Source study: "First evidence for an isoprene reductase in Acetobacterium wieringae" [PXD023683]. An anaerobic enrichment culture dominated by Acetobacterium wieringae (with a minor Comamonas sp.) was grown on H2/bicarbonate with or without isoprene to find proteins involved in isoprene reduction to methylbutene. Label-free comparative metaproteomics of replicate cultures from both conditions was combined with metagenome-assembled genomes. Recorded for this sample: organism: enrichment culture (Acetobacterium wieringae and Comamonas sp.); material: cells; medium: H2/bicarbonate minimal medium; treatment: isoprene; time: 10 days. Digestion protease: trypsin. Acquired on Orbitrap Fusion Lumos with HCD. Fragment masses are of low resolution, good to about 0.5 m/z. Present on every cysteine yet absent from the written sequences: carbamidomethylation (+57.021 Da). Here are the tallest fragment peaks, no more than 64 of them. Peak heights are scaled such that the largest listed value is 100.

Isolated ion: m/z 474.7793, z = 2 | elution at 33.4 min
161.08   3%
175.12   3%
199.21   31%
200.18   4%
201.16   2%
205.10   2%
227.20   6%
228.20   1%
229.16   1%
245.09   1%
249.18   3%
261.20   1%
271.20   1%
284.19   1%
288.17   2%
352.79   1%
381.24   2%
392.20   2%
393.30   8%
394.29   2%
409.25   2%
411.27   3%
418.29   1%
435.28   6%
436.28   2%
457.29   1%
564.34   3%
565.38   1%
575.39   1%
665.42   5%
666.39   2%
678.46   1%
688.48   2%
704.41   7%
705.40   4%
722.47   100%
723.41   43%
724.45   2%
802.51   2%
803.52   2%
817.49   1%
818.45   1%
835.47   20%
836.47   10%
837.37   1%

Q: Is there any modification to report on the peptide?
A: No, none.

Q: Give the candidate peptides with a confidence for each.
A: IIGTEFIR, near certain, 99%

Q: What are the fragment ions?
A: 175.12 = y1, 199.21 = a2, 227.20 = b2, 288.17 = y2, 435.28 = y3, 436.28 = y3 iso1, 564.34 = y4, 565.38 = y4 iso1, 665.42 = y5, 666.39 = y5 iso1, 704.41 = y6-H2O, 722.47 = y6, 723.41 = y6 iso1, 835.47 = y7, 836.47 = y7 iso1

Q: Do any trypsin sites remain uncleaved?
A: Missed sites: 0.